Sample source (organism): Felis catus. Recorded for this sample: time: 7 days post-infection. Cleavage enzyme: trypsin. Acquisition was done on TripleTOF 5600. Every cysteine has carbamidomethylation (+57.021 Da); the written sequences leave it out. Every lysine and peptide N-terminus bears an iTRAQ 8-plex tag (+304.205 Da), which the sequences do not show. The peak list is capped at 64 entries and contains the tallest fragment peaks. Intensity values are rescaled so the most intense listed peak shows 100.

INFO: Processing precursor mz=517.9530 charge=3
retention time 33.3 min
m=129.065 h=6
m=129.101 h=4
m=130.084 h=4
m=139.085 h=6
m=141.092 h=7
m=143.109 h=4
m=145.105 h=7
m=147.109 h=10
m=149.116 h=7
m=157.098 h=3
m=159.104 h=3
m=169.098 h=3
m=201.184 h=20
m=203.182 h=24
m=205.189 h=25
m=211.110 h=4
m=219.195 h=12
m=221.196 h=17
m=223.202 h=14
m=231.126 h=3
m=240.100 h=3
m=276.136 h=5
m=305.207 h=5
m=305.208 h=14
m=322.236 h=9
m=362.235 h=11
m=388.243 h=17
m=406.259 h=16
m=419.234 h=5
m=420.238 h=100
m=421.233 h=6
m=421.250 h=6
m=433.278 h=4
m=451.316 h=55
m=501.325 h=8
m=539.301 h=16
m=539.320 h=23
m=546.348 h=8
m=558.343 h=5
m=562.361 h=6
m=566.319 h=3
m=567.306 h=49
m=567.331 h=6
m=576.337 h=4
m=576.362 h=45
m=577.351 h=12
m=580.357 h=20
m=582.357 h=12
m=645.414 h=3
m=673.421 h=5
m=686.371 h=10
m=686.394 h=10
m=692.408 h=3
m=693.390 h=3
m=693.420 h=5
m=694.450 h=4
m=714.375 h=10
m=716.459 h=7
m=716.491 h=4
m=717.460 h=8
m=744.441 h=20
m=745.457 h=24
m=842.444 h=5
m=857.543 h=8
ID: DFFQQMK
Confidence in the match: confident, 99%
Theoretical neutral mass: 1550.8377 Da; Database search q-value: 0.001; Protein: Glyoxylate and hydroxypyruvate reductase (GRHPR, A0ABI7WNE2); Order not fixed by the main ion series: none
Peaks accounted for:
mz,ion
420.238,b1
451.316,y1
567.306,b2
582.357,y2
692.408,y3-H2O
693.390,y3-NH3
714.375,b3